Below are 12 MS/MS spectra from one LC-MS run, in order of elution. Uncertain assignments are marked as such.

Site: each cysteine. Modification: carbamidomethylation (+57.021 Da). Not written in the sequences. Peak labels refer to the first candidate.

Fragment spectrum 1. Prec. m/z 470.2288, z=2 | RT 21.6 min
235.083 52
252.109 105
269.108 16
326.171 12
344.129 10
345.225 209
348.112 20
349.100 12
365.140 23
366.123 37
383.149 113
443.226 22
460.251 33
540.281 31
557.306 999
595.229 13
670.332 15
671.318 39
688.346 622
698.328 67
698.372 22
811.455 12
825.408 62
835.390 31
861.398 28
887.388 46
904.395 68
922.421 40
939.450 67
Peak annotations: b2-NH3 (235.083), b2 (252.109), internal-HM (269.108), internal-PDI (326.171), internal-MPD (344.129), y3 (345.225), b3-H2O (365.140), b3-NH3 (366.123), b3 (383.149), y4-NH3 (443.226), y4 (460.251), y5-NH3 (540.281), y5 (557.306), b5 (595.229), y6-H2O (670.332), y6-NH3 (671.318), y6 (688.346), y7 (825.408), p (939.450)
Candidates, best first:
#1 NHMPDIGR, 99%
Neutral mass: 938.443 Da

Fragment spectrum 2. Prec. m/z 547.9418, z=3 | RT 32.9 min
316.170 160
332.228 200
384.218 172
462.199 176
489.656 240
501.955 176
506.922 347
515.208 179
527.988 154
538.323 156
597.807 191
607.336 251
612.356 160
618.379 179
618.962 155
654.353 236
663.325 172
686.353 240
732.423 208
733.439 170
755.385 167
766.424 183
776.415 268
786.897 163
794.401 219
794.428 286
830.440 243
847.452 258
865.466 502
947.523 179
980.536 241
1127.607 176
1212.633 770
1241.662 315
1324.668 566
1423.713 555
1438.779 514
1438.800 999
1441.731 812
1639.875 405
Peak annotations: internal-AENF (462.199), b5 (515.208), y5 (618.379), y6 (732.423), y8 (980.536), y9 (1127.607), y10 (1241.662), y12-H2O (1423.713), y12 (1441.731)
Candidates, best first:
#1 AEAENFTFNTIKEK, 90%
Neutral mass: 1640.804 Da

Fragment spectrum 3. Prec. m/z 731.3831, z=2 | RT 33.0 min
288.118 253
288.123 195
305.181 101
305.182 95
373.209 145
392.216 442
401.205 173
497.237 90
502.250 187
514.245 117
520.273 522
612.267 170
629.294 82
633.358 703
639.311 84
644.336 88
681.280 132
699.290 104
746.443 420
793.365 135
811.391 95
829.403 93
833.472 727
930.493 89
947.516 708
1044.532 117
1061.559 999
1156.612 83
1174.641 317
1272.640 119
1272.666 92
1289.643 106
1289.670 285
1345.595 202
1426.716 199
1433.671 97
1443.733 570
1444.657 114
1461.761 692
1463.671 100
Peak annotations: b3 (288.118), y3 (305.182), a4 (373.209), y4 (392.216), b4 (401.205), b5-H2O (497.237), y5 (520.273), b6-NH3 (612.267), b6 (629.294), y6 (633.358), b7-NH3 (699.290), y7 (746.443), b8-H2O (811.391), b8 (829.403), y8 (833.472), y9-NH3 (930.493), y9 (947.516), y10-NH3 (1044.532), y10 (1061.559), y11 (1174.641), y12-NH3 (1272.640), y12 (1289.670), p (1461.761)
Candidates, best first:
#1 TADLNNSLLQSTGK, 99%
Neutral mass: 1460.752 Da

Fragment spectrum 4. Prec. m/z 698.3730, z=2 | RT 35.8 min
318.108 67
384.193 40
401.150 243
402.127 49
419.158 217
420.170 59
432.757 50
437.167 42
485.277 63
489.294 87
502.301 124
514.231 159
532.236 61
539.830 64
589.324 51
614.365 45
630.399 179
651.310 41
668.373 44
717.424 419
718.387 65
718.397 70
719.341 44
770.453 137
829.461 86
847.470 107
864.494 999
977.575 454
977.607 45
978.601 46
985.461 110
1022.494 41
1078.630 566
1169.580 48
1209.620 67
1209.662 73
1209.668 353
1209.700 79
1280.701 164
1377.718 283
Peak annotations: b3 (318.108), b4-H2O (401.150), b4 (419.158), y7++ (432.757), y4-NH3 (485.277), y8++ (489.294), y4 (502.301), b5-H2O (514.231), b5 (532.236), y5 (630.399), y6 (717.424), y7-NH3 (847.470), y7 (864.494), y8 (977.575), b9 (1022.494), y9 (1078.630), y10 (1209.668), y11 (1280.701)
Candidates, best first:
#1 DAMTIFSKQNLK, 99%
Neutral mass: 1394.731 Da

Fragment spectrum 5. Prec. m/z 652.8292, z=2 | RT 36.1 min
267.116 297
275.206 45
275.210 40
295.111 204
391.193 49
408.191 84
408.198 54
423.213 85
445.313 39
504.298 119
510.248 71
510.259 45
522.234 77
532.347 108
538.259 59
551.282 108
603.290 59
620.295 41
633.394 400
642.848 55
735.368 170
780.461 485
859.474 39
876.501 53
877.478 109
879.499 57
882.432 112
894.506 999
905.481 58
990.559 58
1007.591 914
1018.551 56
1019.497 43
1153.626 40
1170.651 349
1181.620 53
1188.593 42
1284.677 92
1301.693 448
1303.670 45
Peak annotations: b3 (423.213), y9++ (510.248), y5 (551.282), y10++ (603.290), y7 (735.368), y8 (882.432), y9 (1019.497)
Candidates, best first:
#1 VWHFPSPGSYK, 90%
Neutral mass: 1303.644 Da

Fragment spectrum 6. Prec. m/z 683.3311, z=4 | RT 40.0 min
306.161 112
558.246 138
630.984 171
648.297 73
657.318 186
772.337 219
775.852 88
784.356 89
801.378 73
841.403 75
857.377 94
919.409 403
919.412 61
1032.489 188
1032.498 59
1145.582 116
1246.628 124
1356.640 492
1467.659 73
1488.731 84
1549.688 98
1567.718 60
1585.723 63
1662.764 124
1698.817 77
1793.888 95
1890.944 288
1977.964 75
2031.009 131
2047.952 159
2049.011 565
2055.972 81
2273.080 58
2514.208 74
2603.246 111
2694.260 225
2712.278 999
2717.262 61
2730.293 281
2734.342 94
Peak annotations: y2 (306.161), y4 (558.246), y5 (657.318), y6 (772.337), b13-H2O++ (784.356), y19+++ (801.378), b14-NH3++ (841.403), y7 (919.409), y8 (1032.489), y9 (1145.582), y10 (1246.628), b11 (1356.640), b12-NH3 (1467.659), y12 (1488.731), b13-H2O (1567.718), b13 (1585.723), b14 (1698.817), b15-H2O (1793.888), b17-H2O (2055.972), y18 (2273.080), p (2730.293)
Candidates, best first:
#1 QSIEHDKQFENQTLIFDVHDMR, 99%
Neutral mass: 2729.295 Da

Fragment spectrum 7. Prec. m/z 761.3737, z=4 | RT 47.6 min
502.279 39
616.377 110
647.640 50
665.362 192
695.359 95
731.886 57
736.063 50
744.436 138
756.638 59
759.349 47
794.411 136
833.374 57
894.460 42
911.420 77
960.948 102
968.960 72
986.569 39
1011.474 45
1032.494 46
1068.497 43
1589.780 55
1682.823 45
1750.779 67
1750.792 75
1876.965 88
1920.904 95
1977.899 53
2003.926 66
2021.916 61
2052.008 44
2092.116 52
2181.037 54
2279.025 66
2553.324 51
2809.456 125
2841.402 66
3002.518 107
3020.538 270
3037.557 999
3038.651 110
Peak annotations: y6 (665.362), y7 (794.411), b16++ (911.420), b17++ (960.948), b18++ (1011.474), b19++ (1068.497), b15 (1750.779), b17 (1920.904), b18-H2O (2003.926), b18 (2021.916), y25 (2841.402)
Candidates, best first:
#1 SNESFPGHFVYREEAAVTNLENGTFVK, 90%
Neutral mass: 3041.466 Da

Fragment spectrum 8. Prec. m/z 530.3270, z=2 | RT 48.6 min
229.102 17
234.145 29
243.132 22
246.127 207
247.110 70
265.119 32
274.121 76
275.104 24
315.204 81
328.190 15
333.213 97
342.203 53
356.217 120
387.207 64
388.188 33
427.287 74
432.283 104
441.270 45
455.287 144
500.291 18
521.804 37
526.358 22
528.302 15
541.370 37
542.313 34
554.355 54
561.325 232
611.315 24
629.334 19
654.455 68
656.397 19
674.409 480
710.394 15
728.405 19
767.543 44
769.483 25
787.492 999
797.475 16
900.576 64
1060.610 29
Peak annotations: a2 (265.119), b2-H2O (275.104), y3 (315.204), b3-H2O (388.188), p-NH3++ (521.804), y5 (541.370), y6 (654.455), y7 (767.543)
Candidates, best first:
#1 EYLLLIPAK, 90%
Neutral mass: 1058.639 Da
Further peaks fit a co-eluting peptide: CILLEVVSK/2 at m/z 530.80, with y2 (234.145), b2 (274.121), y3 (333.213), b3 (387.207), y4 (432.283), b4 (500.291), y5 (561.325), b5 (629.334), y6 (674.409), b6 (728.405), y7 (787.492), y8 (900.576)

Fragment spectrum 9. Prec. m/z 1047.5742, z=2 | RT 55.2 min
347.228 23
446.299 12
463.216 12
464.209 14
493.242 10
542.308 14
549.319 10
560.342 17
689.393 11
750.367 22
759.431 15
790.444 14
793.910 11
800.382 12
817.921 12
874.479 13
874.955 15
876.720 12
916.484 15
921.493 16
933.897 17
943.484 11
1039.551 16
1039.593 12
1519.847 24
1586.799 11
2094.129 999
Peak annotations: y3 (347.228), y4 (446.299), y5 (560.342), b6 (689.393), b17-NH3++ (916.484), p (2094.129)
Candidates, best first:
#1 LTVFDISGKNVMTQNVTVK, 60%
Neutral mass: 2093.134 Da

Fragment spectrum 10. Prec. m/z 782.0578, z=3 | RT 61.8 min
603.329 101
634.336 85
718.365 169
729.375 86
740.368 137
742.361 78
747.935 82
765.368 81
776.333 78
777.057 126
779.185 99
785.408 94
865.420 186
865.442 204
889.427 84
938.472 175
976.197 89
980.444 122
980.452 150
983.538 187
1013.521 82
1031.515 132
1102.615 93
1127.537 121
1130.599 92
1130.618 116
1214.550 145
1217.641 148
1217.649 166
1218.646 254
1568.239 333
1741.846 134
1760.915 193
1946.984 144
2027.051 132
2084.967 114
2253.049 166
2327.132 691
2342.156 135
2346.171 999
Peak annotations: y5 (603.329), y6 (718.365), b13++ (740.368), y7 (865.420), y8 (980.452), b9 (983.538), a10 (1102.615), y9 (1127.537), b10 (1130.618), y10 (1214.550), b11 (1217.641), b15 (1741.846), b18 (2084.967)
Candidates, best first:
#1 LKPISDITDFSFDFDDLDLK, 90%
Neutral mass: 2343.152 Da

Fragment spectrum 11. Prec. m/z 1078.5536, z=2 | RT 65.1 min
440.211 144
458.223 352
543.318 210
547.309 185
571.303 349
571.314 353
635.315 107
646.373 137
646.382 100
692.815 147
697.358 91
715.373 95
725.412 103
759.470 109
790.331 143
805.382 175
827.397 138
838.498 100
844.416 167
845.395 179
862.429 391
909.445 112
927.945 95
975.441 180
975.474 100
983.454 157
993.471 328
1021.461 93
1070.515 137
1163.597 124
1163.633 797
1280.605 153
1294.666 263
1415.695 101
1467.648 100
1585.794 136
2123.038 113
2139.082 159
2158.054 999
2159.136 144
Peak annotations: b4-H2O (440.211), b4 (458.223), a5 (543.318), y5 (547.309), b5 (571.314), y6 (646.373), b7-H2O (697.358), b7 (715.373), y7 (759.470), b8-H2O (844.416), b8-NH3 (845.395), b8 (862.429), b9-H2O (975.474), b9 (993.471), y11 (1163.633), y12 (1294.666), y15 (1585.794)
Candidates, best first:
#1 TEINLSGFMPGSYIVAVETK, 90%
Neutral mass: 2155.093 Da

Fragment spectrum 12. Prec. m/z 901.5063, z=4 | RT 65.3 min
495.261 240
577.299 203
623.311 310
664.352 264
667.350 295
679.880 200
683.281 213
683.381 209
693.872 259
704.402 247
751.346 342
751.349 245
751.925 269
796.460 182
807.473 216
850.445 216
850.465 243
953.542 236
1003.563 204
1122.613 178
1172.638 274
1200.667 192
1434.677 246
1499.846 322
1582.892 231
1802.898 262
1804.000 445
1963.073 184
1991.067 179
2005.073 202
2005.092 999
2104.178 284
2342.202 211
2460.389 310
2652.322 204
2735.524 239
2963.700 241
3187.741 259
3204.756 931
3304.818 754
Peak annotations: b5-H2O (495.261), b6-H2O (623.311), b12++ (693.872), b8-H2O (850.445), b15++ (850.465), b13 (1499.846), a18 (1963.073), b18 (1991.067), y19 (2005.092), b19 (2104.178), y25 (2735.524), y29-NH3 (3187.741), y29 (3204.756)
Candidates, best first:
#1 EGIVNQQVYLKNLVTGAYLVNITDEAGKVVLNK, 90%
Neutral mass: 3601.996 Da

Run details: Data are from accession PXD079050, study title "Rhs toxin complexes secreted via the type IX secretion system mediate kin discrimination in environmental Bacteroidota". Sample origin: Chryseobacterium nematophagum. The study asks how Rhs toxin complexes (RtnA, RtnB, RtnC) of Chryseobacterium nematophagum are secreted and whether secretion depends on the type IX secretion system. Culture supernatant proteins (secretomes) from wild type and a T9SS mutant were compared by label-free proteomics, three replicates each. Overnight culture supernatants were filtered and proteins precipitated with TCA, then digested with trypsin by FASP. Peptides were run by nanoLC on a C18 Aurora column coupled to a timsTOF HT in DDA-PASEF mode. Sample details: material: culture supernatant (secreted proteins); genotype: wild type; time: overnight culture; extract: TCA precipitation. Peptides were generated by digestion with trypsin. Recorded on timsTOF HT.